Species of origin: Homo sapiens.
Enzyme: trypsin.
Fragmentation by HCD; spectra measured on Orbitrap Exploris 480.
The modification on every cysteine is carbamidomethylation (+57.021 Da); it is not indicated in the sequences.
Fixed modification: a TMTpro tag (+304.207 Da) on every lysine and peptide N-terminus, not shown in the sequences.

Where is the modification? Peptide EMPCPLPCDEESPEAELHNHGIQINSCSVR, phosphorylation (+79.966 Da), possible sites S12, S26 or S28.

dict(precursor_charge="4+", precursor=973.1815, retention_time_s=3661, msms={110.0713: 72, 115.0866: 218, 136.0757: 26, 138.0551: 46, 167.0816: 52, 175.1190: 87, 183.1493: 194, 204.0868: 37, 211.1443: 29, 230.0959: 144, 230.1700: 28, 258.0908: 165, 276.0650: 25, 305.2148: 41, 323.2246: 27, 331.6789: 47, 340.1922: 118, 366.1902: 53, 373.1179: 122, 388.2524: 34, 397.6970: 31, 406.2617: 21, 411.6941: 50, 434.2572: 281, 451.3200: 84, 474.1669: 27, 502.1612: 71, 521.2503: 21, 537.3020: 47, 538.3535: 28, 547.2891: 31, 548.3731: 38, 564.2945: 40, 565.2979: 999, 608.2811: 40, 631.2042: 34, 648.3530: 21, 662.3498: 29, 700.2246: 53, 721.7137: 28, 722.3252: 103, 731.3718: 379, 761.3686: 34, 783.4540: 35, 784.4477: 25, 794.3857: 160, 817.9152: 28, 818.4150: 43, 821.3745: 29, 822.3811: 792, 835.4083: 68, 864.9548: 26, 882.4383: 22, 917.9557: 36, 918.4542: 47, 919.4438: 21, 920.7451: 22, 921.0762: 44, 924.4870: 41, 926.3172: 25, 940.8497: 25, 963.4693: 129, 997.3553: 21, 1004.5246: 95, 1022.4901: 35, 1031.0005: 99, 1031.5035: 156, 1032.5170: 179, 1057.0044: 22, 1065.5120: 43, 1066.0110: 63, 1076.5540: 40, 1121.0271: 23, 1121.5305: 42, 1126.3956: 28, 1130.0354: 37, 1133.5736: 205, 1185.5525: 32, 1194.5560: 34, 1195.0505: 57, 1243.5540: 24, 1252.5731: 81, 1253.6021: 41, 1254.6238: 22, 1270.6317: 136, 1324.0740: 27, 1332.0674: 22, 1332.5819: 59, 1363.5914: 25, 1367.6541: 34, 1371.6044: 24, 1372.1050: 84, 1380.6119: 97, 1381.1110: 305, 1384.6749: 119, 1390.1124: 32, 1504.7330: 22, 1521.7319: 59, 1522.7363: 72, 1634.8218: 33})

Result: site S12, EMPCPLPCDEES(ph)PEAELHNHGIQINSCSVR. The site that agrees with y8 at 963.4693, y10 at 1133.5736 and y11 at 1270.6317 is S12 and not S26. The site that agrees with y8 at 963.4693, y10 at 1133.5736 and y11 at 1270.6317 is S12 and not S28.

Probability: 0.99
Explained peaks: 175.1190 y1; 521.2503 y4; 608.2811 y5; 722.3252 y6; 835.4083 y7; 963.4693 y8; 1076.5540 y9; 1133.5736 y10; 1270.6317 y11; 1384.6749 y12; 1521.7319 y13; 761.3686 y13^2; 1634.8218 y14; 817.9152 y14^2; 882.4383 y15^2; 917.9557 y16^2; 1031.0005 y18^2; 434.2572 b1; 565.2979 b2; 662.3498 b3; 822.3811 b4; 1032.5170 b6; 1253.6021 y11-17; 1367.6541 y12-17; 1022.4901 y18-17^2; 1065.5120 y19-98^2; 1130.0354 y20-98^2; 1194.5560 y21-98^2; 1380.6119 y24-98^2; 547.2891 b2-18; 406.2617 a1; 537.3020 a2; 794.3857 a4; 1004.5246 a6; 183.1493 PL-28 internal; 211.1443 PL internal; 230.0959 PC-28 internal; 258.0908 PC internal; 276.0650 CD internal; 373.1179 PCD internal; 502.1612 PCDE internal; 631.2042 PCDEE internal; 110.0713 immonium H; 305.2148 whole tag; 818.4150 y14^2 M+1; 918.4542 y16^2 M+1; 1031.5035 y18^2 M+1; 1066.0110 y19-98^2 M+1; 1195.0505 y21-98^2 M+1; 1381.1110 y24-98^2 M+1; 1522.7363 y13 M+1